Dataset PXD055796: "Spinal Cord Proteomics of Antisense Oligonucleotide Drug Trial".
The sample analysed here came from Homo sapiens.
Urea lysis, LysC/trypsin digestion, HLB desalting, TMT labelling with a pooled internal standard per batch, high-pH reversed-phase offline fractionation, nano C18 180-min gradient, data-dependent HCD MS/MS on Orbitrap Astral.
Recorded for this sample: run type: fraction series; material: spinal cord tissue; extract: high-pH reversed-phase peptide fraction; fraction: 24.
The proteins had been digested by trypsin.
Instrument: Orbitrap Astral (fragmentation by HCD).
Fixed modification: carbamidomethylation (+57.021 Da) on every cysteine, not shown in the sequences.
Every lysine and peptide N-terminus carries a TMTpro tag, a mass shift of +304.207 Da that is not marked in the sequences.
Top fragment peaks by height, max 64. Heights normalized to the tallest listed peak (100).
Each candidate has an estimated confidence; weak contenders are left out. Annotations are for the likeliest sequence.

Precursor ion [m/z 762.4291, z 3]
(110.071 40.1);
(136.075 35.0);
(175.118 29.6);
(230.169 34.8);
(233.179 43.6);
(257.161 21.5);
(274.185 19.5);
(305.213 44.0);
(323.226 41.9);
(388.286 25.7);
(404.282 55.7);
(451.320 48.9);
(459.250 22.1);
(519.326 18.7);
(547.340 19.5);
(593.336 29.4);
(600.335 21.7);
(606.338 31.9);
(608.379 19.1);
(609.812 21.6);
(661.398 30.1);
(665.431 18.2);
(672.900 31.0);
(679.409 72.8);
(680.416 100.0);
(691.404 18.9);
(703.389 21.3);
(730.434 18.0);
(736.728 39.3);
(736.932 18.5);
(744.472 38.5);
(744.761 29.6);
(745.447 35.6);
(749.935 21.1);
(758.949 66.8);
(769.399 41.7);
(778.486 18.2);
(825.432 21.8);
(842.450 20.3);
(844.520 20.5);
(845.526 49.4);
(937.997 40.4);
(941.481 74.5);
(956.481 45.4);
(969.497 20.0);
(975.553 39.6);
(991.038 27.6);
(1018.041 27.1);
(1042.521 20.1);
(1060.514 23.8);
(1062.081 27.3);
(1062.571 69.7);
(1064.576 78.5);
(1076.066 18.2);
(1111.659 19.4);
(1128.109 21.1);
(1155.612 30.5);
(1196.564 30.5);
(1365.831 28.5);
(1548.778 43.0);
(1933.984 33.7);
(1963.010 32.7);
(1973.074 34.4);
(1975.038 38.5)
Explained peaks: y(1) +R (175.118); y(2) +V (274.185); y(5) +FQG (606.338); y(6) +Y (769.399); y(8) +AT (941.481); y(9) +T (1042.521); y(10) +I (1155.612); y(13) +YTE (1548.778); b(6)++ (672.900); b(8)++ +AT (758.949); y(2)-NH3 (257.161); b(8)-H2O++ (749.935); imm(Y) (136.075); intact tag (305.213)
Best match: KYTEITATYFQGVR
Confidence in the match: 99%
Mods: only the fixed ones | Theoretical neutral mass: 2284.2713 Da | Explained intensity: 23% | Bond coverage: 8 of 13 | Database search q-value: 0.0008 | Order not shown by the fragments: Y2-E4, A7-T8, F10-G12